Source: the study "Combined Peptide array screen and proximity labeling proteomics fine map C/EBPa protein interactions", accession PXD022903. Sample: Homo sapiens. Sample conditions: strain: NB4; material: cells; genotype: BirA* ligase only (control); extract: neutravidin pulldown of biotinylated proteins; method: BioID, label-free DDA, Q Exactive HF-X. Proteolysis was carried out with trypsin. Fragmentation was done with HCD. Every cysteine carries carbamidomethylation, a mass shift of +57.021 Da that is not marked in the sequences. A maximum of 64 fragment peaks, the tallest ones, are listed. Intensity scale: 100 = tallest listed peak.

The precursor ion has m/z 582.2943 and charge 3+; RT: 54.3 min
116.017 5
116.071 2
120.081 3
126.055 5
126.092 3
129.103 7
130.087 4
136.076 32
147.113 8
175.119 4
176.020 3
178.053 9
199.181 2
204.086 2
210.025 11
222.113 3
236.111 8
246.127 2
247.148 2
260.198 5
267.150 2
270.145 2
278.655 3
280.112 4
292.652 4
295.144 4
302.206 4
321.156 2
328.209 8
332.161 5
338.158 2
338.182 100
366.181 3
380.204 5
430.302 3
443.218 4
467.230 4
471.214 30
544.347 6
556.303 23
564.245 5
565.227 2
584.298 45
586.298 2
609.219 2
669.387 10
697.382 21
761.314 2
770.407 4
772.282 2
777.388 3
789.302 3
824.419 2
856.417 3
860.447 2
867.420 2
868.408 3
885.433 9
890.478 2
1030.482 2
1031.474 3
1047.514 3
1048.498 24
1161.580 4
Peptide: RGPCIIYN(-17.03)EDNGIIK
Reliability: 75%
Interpreted peaks:
116.017 5 ?
116.071 2 ?
120.081 3 ?
126.055 5 ?
126.092 3 ?
129.103 7 y1-18
130.087 4 y1-17
136.076 32 imm. Y
147.113 8 y1
175.119 4 ?
176.020 3 ?
178.053 9 ?
199.181 2 ?
204.086 2 ?
210.025 11 ?
222.113 3 ?
236.111 8 b4(2+)
246.127 2 ?
247.148 2 ?
260.198 5 y2
267.150 2 ?
270.145 2 ?
278.655 3 ?
280.112 4 ?
292.652 4 b5(2+)
295.144 4 ?
302.206 4 ?
321.156 2 ?
328.209 8 ?
332.161 5 ?
338.158 2 ?
338.182 100 ?
366.181 3 ?
380.204 5 ?
430.302 3 y4
443.218 4 y8(2+)
467.230 4 ?
471.214 30 b4
544.347 6 y5
556.303 23 a5
564.245 5 ?
565.227 2 ?
584.298 45 b5
586.298 2 ?
609.219 2 ?
669.387 10 a6
697.382 21 b6
761.314 2 ?
770.407 4 y7-18
772.282 2 ?
777.388 3 ?
789.302 3 ?
824.419 2 ?
856.417 3 ?
860.447 2 b7
867.420 2 y8-18
868.408 3 y8-17
885.433 9 y8
890.478 2 ?
1030.482 2 y9-18
1031.474 3 y9-17
1047.514 3 ?
1048.498 24 y9
1161.580 4 y10